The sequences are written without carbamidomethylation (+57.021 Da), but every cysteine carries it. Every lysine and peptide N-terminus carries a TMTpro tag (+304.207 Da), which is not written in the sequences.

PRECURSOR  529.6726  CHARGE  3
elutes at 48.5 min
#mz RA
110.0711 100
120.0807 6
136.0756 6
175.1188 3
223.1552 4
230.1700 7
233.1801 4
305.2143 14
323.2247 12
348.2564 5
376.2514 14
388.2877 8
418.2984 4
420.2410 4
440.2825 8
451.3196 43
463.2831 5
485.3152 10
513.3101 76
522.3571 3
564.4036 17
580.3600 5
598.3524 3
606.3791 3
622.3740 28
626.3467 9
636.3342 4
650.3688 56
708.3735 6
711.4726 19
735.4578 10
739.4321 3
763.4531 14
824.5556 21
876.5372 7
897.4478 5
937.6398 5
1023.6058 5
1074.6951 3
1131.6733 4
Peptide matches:
#1 AHHILFLK (99%)
Theoretical neutral mass: 1585.9954 Da
Share of listed intensity explained: 81%
Precursor neutral mass: 1585.996 Da
Residues whose order the peaks leave open: none
Peaks accounted for:
* 110.0711 = imm. H
* 120.0807 = imm. F
* 305.2143 = tag ion
* 348.2564 = a1
* 376.2514 = b1
* 451.3196 = y1
* 485.3152 = a2
* 513.3101 = b2
* 564.4036 = y2
* 606.3791 = y7++
* 622.3740 = a3
* 650.3688 = b3
* 711.4726 = y3
* 735.4578 = a4
* 763.4531 = b4
* 824.5556 = y4
* 876.5372 = b5
* 937.6398 = y5
* 1023.6058 = b6
* 1074.6951 = y6

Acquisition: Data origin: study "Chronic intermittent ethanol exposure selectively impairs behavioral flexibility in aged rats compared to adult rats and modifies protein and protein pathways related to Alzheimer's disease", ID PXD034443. The sample originates from Rattus norvegicus. Sample details: material: hippocampus; time: aged (70 weeks old at start); tmt mix: ethanol gavage and water gavage rats; fraction: 23. Proteolysis: trypsin. Measurements were performed with Q Exactive HF as the instrument.